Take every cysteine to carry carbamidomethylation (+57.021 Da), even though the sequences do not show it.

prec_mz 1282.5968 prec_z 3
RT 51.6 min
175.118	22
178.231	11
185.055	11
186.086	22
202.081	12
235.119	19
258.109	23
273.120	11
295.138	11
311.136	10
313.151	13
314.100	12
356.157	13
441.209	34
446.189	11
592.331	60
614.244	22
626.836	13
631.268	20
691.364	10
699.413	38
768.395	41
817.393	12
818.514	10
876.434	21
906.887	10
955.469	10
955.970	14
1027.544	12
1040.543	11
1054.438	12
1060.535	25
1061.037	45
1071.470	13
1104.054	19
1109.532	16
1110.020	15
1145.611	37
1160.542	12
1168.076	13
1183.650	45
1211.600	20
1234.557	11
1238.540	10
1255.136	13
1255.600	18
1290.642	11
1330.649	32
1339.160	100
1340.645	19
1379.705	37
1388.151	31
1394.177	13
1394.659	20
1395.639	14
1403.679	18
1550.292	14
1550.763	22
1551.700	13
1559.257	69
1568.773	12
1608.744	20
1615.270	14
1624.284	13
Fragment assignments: 175.12 -> y1, 699.41 -> y7, 1183.65 -> y12, 592.33 -> y12++, 817.39 -> y16++, 1109.53 -> y22++, 1388.15 -> y29++, 186.09 -> b2, 273.12 -> b3, 631.27 -> b6, 1071.47 -> b10, 626.84 -> y13-H3PO4++, 691.36 -> y14-H3PO4++, 768.40 -> y16-H3PO4++, 876.43 -> y18-H3PO4++, 955.47 -> y20-H3PO4++, 1060.54 -> y22-H3PO4++, 1104.05 -> y23-H3PO4++, 1168.08 -> y25-H3PO4++, 1211.60 -> y26-H3PO4++, 1255.14 -> y27-H3PO4++, 1290.64 -> y28-H3PO4++, 1339.16 -> y29-H3PO4++, 1559.26 -> y33-H3PO4++, 356.16 -> b4-H2O, 614.24 -> b6-NH3, 1054.44 -> b10-NH3, 202.08 -> int NS, 258.11 -> int QE, 295.14 -> int PSQ-H2O, 313.15 -> int PSQ, 441.21 -> int PSQQ, 446.19 -> int STQE, 955.97 -> y20-H3PO4++ 13C, 1061.04 -> y22-H3PO4++ 13C
Possible peptides: {"ANSTQEPSQQPASSGASPLSASEGPES[Phospho]PGSSRPSVAGLR": 0.90}
Modified residues: phosphorylation on S27 | Chemical formula: C153H250N49O65P | Theoretical neutral mass: 3844.7501 Da | Error: +4.8 ppm | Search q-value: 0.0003 | Protein match: PDZ and LIM domain protein 5 (Pdlim5, Q8CI51) | Precursor neutral mass: 3844.769 Da | Residues whose order the peaks leave open: A1-N2, T4-E6, P7-Q10, P11-S17, P18-E23, G24-S27, P28-R32, P33-L38

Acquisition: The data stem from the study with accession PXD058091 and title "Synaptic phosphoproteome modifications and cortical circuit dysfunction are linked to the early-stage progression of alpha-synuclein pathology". Taxonomy: Mus musculus. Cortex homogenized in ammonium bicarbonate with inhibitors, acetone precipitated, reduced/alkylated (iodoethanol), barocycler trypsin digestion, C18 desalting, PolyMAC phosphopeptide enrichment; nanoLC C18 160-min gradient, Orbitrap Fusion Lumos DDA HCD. Experimental condition: strain: C57; material: sensorimotor cortex homogenate; treatment: alpha-synuclein preformed fibrils; time: 3 months post-injection; extract: phosphopeptide enrichment (PolyMAC). Proteins were digested with trypsin. MS2 spectra: HCD, acquired on Orbitrap Fusion Lumos.